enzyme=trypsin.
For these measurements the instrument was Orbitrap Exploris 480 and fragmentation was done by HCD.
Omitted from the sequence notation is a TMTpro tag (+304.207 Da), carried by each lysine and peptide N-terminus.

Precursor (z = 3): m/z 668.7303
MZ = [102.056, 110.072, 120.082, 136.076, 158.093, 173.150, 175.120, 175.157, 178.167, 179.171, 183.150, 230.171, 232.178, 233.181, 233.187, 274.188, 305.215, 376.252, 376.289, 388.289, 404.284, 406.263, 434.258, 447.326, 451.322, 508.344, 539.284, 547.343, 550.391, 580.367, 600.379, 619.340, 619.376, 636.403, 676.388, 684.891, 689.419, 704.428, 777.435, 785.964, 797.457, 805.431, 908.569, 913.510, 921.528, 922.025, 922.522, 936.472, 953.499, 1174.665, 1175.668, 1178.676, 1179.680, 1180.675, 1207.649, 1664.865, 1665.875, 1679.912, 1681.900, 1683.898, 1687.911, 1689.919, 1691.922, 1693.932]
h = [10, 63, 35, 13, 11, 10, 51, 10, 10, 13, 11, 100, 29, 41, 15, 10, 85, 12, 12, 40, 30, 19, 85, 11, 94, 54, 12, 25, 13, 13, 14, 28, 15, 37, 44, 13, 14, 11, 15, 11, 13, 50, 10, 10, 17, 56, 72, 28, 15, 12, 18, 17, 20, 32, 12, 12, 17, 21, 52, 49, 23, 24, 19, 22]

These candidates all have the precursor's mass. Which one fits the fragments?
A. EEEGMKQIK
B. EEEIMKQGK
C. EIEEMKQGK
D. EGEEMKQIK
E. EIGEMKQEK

C; EIEEMKQGK.

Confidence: near certain
Annotated peaks: y1 at 451.322, b1 at 434.258, whole tag at 305.215, y2 at 508.344, b4 at 805.431, b3 at 676.388, y3 at 636.403, b5 at 936.472, b2 at 547.343, a1 at 406.263, b8++ at 777.435, y3-NH3 at 619.376, y5++ at 600.379, b6++ at 684.891, y8++ at 785.964, immonium E at 102.056